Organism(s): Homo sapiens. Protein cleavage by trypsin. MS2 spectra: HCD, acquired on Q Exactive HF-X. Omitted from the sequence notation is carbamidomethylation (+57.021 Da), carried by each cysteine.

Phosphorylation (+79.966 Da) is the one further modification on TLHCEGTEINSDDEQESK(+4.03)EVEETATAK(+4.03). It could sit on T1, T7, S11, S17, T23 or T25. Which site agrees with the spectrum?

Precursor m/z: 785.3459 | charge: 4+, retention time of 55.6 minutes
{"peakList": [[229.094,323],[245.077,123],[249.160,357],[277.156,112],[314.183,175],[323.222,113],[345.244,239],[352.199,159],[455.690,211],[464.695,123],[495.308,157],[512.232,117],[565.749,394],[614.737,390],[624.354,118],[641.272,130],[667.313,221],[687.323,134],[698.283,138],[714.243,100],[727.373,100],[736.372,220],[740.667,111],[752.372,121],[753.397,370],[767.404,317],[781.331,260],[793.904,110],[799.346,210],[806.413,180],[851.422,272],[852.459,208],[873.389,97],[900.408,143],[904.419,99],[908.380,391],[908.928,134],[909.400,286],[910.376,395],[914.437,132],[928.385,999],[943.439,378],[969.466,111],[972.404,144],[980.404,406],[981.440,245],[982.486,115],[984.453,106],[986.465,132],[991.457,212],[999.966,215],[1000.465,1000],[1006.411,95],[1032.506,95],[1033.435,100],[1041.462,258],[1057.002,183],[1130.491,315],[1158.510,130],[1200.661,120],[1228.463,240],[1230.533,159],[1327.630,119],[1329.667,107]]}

The site is S11: TLHCEGTEINS(+79.97)DDEQESK(+4.03)EVEETATAK(+4.03). A fit to b_7 at 799.346, b_8 at 928.385 and b_9 at 1041.462 is obtained with S11 and not with T7. S11 accounts for y_15 2+ at 851.422, y_16 2+ at 908.928 and y_11 at 1200.661, which S17 cannot do. b_7 at 799.346, b_8 at 928.385 and b_9 at 1041.462 can be matched with the modification on S11, but not with it on T1.

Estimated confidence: 0.99
Ions assigned: 323.22 is y_3, 495.31 is y_5, 624.35 is y_6, 753.40 is y_7, 852.46 is y_8, 1200.66 is y_11, 793.90 is y_14 2+, 851.42 is y_15 2+, 908.93 is y_16 2+, 352.20 is b_3, 512.23 is b_4, 641.27 is b_5, 698.28 is b_6, 799.35 is b_7, 928.39 is b_8, 464.70 is b_8 2+, 1041.46 is b_9, 736.37 is y_7-NH3, 900.41 is y_16-NH3 2+, 943.44 is y_17-H3PO4 2+, 1000.47 is y_18-H3PO4 2+, 1057.00 is y_19-H3PO4 2+, 781.33 is b_7-H2O, 910.38 is b_8-H2O, 455.69 is b_8-H2O 2+, 245.08 is int. DE